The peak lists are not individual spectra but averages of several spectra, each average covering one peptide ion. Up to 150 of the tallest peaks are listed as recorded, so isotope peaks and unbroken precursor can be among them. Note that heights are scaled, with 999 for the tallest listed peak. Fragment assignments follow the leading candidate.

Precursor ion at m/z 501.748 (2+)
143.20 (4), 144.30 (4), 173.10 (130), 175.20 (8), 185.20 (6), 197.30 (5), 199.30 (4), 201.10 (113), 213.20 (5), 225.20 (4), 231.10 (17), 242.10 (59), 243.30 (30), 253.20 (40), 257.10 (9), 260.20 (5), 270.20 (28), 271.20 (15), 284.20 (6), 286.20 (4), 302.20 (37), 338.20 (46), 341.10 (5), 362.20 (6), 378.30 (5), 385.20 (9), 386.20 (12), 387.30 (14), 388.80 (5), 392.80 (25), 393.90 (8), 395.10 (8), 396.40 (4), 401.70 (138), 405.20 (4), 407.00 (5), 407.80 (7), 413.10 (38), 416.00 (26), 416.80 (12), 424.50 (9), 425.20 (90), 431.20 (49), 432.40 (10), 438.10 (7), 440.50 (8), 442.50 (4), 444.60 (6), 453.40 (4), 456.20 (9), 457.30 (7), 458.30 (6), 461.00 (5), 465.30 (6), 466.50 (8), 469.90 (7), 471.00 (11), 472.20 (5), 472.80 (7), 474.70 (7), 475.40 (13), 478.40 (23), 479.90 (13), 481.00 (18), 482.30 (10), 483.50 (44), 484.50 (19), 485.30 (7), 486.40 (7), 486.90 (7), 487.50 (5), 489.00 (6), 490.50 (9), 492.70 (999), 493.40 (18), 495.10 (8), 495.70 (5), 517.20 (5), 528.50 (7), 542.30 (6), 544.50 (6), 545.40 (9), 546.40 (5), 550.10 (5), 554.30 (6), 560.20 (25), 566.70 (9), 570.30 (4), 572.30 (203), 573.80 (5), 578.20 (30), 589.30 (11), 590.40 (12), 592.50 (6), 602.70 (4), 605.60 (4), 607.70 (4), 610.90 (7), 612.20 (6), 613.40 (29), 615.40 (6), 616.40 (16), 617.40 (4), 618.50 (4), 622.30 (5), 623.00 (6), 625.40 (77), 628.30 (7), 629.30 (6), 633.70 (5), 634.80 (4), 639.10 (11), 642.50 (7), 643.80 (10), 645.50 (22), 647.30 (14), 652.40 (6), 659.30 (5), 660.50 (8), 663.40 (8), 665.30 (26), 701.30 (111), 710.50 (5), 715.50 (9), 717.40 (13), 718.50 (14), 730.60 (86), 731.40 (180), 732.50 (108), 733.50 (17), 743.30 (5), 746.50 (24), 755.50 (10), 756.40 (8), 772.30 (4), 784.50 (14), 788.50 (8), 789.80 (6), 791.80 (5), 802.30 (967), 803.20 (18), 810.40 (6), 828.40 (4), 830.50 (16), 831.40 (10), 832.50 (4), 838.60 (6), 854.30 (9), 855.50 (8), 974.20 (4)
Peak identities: 338.20 = y2 +YR | 425.20 = y3 +S | 572.30 = y4 +F | 701.30 = y5 +E | 802.30 = y6 +T | 401.70 = y6++ | 201.10 = b2 +SI | 302.20 = b3 +T | 431.20 = b4 +E | 578.20 = b5 +F | 665.30 = b6 +S | 392.80 = y6-H2O++ | 413.10 = b4-H2O | 560.20 = b5-H2O | 173.10 = a2 | 492.70 = precursor-H2O++ | 432.40 = b4 iso1 | 803.20 = y6 iso1
Potential peptides: {"SITEFSYR": 0.99}
Matched intensity: 65%
Bonds covered: 5 of 7
Protein: Threonine dehydratase, mitochondrial (SPBC1677.03c, O94634)
Order not fixed by the main ion series: S1-I2, Y7-R8

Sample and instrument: Organism(s): Schizosaccharomyces pombe. Fragmentation by CID. Low-resolution MS/MS; allow 0.5 m/z on fragment masses.